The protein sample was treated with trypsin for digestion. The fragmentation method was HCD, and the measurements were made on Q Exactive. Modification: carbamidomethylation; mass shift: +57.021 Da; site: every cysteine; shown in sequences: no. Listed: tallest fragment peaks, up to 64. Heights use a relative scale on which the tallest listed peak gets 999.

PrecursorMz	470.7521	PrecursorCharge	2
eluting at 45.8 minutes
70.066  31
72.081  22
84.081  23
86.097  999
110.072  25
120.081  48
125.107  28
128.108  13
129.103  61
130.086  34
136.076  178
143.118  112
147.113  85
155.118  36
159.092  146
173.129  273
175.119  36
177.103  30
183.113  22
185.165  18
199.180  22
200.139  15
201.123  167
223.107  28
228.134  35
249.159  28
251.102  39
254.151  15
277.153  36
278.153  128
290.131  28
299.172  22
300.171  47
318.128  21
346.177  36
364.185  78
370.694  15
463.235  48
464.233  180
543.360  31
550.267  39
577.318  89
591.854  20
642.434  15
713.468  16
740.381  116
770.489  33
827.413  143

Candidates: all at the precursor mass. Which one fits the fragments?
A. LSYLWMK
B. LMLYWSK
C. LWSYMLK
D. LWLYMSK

Best fit: A
The counts of b and y ions that match are 9 for A, 2 for B, 4 for C and 3 for D.

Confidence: very high
Ions assigned:
immonium K-NH3	84.081
immonium L/I	86.097
y1-H2O	129.103
y1-NH3	130.086
immonium Y	136.076
y1	147.113
immonium W	159.092
a2	173.129
b2-H2O	183.113
b2	201.123
int SY-CO	223.107
int YL-CO	249.159
int SY	251.102
int YL	277.153
y2	278.153
int WM-CO	290.131
int LW	300.171
int WM	318.128
b3-H2O	346.177
b3	364.185
y5(2+)	370.694
int YLW	463.235
y3	464.233
int SYLW	550.267
y4	577.318
y5	740.381
y6	827.413